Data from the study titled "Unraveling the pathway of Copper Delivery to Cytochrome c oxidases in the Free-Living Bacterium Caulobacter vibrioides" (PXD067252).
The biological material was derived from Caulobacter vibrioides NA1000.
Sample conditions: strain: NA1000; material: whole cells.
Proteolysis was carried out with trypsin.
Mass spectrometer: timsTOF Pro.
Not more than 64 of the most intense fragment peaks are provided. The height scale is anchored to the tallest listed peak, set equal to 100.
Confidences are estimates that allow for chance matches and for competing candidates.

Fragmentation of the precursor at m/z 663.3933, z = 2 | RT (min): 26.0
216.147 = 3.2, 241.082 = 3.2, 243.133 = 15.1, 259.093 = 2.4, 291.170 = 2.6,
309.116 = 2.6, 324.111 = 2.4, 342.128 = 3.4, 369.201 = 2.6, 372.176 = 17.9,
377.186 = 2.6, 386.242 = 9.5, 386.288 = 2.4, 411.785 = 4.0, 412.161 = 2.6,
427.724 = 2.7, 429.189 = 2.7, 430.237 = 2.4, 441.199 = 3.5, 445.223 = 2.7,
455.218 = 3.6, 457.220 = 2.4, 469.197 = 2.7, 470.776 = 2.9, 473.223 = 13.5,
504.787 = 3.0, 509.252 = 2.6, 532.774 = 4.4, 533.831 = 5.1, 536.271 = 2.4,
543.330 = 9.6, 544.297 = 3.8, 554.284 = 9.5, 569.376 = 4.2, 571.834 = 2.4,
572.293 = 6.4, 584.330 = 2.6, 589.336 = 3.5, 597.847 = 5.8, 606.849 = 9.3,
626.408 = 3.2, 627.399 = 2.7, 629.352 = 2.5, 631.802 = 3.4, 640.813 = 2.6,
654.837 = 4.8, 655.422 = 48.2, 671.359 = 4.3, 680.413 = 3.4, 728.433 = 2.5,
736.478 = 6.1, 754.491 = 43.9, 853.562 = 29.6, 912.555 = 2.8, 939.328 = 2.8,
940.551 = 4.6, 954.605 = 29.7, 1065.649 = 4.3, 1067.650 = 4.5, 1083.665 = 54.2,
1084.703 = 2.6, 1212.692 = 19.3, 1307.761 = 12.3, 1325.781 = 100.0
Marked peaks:
- internal EE-H2O, 241.082
- b2, 243.133
- internal EE, 259.093
- b3, 372.176
- y4, 386.242
- b4-H2O, 455.218
- b8 2+, 470.776
- b4, 473.223
- a5, 544.297
- b5-H2O, 554.284
- b5, 572.293
- y11-H2O 2+, 597.847
- y11 2+, 606.849
- y6, 655.422
- b6, 671.359
- y7, 754.491
- y8, 853.562
- a8, 912.555
- b8, 940.551
- y9, 954.605
- y10-H2O, 1065.649
- y11, 1212.692
- precursor, 1325.781
Candidate sequences:
- LEETVVIRPAAK, 0.99
Elemental formula: C59H104N16O18 | Theoretical neutral mass: 1324.7715 Da | Mass error: +0.4 ppm | Share of listed intensity explained: 67% | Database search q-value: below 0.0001 | Protein: Methane oxygenase, PmoA family (CCNA_01600, A0A0H3C711) | Location: 288-299 | Neutral mass: 1324.772 Da